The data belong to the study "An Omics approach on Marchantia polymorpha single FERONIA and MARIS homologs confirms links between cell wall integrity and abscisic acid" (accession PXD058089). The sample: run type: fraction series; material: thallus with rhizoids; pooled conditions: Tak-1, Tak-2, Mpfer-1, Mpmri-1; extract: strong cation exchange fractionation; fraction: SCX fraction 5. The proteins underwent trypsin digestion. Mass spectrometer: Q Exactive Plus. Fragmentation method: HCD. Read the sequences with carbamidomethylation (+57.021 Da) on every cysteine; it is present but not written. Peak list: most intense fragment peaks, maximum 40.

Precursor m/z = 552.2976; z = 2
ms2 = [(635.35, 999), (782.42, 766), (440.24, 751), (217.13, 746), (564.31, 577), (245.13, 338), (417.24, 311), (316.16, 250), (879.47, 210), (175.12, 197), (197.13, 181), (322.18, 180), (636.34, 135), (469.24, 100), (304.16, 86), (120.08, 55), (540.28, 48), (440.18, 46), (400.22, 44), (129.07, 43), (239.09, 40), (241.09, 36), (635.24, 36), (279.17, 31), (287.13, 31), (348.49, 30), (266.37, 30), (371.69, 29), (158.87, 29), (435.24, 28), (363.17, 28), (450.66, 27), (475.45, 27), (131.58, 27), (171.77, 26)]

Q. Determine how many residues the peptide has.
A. A total of 9 residues.

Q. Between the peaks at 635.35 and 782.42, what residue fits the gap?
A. A residue mass of 147.07, that of phenylalanine (F), matches the observed gap of 147.07.

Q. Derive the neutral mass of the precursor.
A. In daltons, 1102.581, from (m/z − 1.00728) × 2.

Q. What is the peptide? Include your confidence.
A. (pyro)-QIPFAFLER
Chance of being right: 0.99

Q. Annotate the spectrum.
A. 120.08 = F immonium, 175.12 = y1, 197.13 = a2, 217.13 = int. PF-CO, 245.13 = int. PF, 287.13 = y2-NH3, 304.16 = y2, 316.16 = int. PFA, 322.18 = b3, 400.22 = y3-NH3, 417.24 = y3, 440.24 = y7^2, 469.24 = b4, 540.28 = b5, 564.31 = y4, 635.35 = y5, 782.42 = y6, 879.47 = y7

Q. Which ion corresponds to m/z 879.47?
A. mz=879.47; ion=y7; description=the last 7 residues (PFAFLER), charge 1+

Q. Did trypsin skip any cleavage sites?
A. None.